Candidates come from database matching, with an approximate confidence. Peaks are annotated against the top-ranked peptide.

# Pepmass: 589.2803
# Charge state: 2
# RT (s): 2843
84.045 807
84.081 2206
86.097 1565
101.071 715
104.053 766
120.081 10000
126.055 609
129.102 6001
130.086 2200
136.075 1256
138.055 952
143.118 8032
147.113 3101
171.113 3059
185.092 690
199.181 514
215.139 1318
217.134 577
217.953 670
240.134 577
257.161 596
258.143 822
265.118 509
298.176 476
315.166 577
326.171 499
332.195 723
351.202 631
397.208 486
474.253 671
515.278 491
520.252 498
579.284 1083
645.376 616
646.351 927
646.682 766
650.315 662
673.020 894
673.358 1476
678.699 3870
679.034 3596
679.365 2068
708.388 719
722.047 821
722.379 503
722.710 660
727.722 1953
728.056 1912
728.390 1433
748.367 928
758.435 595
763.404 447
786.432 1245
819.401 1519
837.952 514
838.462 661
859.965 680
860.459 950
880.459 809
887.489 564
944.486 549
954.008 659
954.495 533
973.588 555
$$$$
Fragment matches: {"84.081": "K-NH3 immonium", "120.081": "F immonium", "129.102": "y1-H2O", "130.086": "y1-NH3", "136.075": "Y immonium", "147.113": "y1", "315.166": "internal-DKA", "351.202": "y3", "474.253": "y8^2", "748.367": "y6", "819.401": "y7"}
Candidate sequences:
  DDKASFYGFK (confident)
Modifications: none
Molecular formula: C55H76N12O17
Monoisotopic mass: 1176.5451 Da
Bond coverage: 5 of 9
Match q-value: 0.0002
Protein match: E3 ubiquitin-protein ligase MYCBP2 (Mycbp2, Q7TPH6)
Residues: 2127-2136
Order not shown by the fragments: S5-Y7, G8-F9

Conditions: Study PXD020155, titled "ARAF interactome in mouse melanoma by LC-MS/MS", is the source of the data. Sample species: Mus musculus. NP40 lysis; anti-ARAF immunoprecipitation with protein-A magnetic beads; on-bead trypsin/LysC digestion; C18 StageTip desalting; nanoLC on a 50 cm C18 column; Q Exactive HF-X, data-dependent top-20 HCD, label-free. The sample: strain: NRAS-mutated mouse melanoma cells; material: cultured melanoma cells; medium: HAM F-12 with 10% fetal bovine serum; extract: anti-ARAF immunoprecipitation, on-bead tryptic digest. Digestion was done with trypsin. Instrument = Q Exactive HF-X; fragmentation = HCD.